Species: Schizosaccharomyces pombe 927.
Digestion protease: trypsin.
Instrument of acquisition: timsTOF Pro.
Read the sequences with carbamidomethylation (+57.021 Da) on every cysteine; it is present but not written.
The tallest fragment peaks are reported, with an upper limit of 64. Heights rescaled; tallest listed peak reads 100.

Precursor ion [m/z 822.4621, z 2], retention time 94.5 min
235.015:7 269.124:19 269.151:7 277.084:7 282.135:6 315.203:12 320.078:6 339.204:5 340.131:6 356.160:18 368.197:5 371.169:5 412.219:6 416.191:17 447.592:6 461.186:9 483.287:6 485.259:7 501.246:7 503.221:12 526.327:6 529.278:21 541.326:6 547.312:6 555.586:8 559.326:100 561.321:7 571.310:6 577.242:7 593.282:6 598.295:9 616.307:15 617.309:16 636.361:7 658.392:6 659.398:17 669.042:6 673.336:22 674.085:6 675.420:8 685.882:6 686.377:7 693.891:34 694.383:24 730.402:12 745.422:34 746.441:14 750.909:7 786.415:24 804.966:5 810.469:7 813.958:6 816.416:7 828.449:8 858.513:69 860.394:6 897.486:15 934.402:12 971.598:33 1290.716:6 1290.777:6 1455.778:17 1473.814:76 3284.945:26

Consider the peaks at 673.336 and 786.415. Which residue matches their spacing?
The peaks are 113.079 apart, matching leucine or isoleucine (L/I) with residue mass 113.084.

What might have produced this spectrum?
AVSPGNFILSVPFPAK
Match probability: 99%

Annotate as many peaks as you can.
315.203 [y3+]; 559.326 [y5+]; 658.392 [y6+]; 745.422 [y7+]; 858.513 [y8+]; 971.598 [y9+]; 693.891 [y13++]; 1473.814 [y14+]; 412.219 [b5+]; 673.336 [b7+]; 786.415 [b8+]; 636.361 [y12-H2O++]; 1455.778 [y14-H2O+]; 813.958 [p-NH3++]; 269.124 [int(PGN)]; 356.160 [int(SPGN)]; 416.191 [int(PGNF)]; 529.278 [int(PGNFI)]

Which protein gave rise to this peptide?
UBX domain-containing protein 3 (ubx3, Q9UT81), residues 370 to 385.

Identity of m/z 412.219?
The peak at m/z 412.219 is assigned to b5+, which represents the first 5 residues (AVSPG), charge 1+.

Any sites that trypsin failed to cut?
No, none.